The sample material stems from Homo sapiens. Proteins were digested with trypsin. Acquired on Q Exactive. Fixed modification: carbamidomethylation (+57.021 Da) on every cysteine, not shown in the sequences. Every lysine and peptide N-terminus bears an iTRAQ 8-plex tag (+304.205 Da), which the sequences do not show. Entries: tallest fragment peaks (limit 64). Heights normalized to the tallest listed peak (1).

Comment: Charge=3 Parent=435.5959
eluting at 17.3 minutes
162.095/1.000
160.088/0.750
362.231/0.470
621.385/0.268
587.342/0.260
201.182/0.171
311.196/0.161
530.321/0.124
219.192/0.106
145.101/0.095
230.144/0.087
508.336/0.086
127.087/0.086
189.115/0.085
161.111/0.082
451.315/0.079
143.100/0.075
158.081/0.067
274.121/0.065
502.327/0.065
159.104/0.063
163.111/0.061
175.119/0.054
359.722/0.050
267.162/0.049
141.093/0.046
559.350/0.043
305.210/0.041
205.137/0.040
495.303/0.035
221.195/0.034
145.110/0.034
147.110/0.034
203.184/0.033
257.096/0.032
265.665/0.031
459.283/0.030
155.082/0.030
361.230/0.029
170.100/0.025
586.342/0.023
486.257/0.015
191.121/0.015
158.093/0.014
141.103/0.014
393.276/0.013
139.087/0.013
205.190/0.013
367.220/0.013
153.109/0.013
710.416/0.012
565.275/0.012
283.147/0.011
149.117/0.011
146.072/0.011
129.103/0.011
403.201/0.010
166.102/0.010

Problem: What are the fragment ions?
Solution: y1 +K 451.32, y2 +G 508.34, y3 +P[Oxidation] 621.39, y3++ 311.20, y4++ +P 359.72, b1 +G 362.23, b2 +P 459.28, b3 +A 530.32, b4 +G 587.34, a3 502.33, a4 559.35, tag ion 305.21

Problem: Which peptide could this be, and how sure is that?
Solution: {"GPAGPP[Oxidation]GK": "probable"}

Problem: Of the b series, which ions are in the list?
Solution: b1, b2, b3 and b4.